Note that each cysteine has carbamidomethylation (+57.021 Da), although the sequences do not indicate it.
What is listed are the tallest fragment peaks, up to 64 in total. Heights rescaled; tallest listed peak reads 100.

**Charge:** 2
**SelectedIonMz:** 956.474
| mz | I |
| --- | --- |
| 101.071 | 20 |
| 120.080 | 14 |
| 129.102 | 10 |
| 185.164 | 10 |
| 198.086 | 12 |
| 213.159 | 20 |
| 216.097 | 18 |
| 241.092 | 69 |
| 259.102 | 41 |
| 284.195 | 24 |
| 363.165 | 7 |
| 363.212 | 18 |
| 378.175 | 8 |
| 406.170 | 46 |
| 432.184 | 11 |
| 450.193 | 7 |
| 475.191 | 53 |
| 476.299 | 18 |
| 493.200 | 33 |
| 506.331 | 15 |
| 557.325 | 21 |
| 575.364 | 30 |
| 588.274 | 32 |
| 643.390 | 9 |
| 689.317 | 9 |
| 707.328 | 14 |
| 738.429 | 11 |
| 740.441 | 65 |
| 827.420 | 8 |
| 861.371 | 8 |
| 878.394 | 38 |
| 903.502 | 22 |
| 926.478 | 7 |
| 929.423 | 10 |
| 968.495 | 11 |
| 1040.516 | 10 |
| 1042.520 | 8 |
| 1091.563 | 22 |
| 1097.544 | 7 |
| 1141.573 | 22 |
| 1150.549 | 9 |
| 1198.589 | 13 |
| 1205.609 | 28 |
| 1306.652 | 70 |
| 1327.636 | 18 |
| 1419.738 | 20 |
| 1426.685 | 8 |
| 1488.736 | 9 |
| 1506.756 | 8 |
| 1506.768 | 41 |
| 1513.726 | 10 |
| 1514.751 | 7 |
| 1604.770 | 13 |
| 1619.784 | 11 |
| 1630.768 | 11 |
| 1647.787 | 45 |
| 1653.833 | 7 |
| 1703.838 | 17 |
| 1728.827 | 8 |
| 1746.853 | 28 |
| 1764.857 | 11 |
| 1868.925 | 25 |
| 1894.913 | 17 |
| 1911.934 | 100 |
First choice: (carb)-SQFSLTNGMYPHKLVF 0.90
Modifications: carbamylation on the N-terminus
Bond coverage: 13 of 15
From protein: Large ribosomal subunit protein eL6 (Rpl6, P47911)
Taxon: Mus musculus
Observed mass: 1910.933 Da
Residues the ladder does not order: S1-Q2, K13-L14
Peak annotations:
506.331 y4
643.390 y5
740.441 y6
903.502 y7
1091.563 y9
1205.609 y10
1306.652 y11
1419.738 y12
1506.768 y13
1653.833 y14
827.420 y14++
259.102 b2
406.170 b3
493.200 b4
707.328 b6
878.394 b8
1647.787 b14
1746.853 b15
1764.857 y15-NH3
241.092 b2-H2O
475.191 b4-H2O
588.274 b5-H2O
689.317 b6-H2O
861.371 b8-NH3
1630.768 b14-NH3
1728.827 b15-H2O
378.175 a3
1619.784 a14
1911.934 precursor
185.164 int(LV-CO)
198.086 int(TN-H2O)
213.159 int(LV)
216.097 int(TN)
363.165 int(QFS)
363.212 int(PHK)
476.299 int(PHKL)
575.364 int(PHKLV)
101.071 imm Q
120.080 imm F

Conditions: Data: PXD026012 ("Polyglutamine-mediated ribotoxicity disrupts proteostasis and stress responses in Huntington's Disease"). Species in the dataset: Homo sapiens and Mus musculus. Polysome or detergent-resistant aggregate proteins precipitated with methanol-chloroform, reduced, alkylated and trypsin digested in urea. Peptides were separated by nanoLC on a C18 EASY-Spray column and analysed by data-dependent MS/MS on a Q Exactive Plus or Orbitrap Elite. Sample details: method: HCD, Orbitrap MS/MS peak list (MaxQuant). Enzyme used for proteolysis: trypsin. Fragment peaks have been charge-reduced to 1+ wherever their charge could be determined.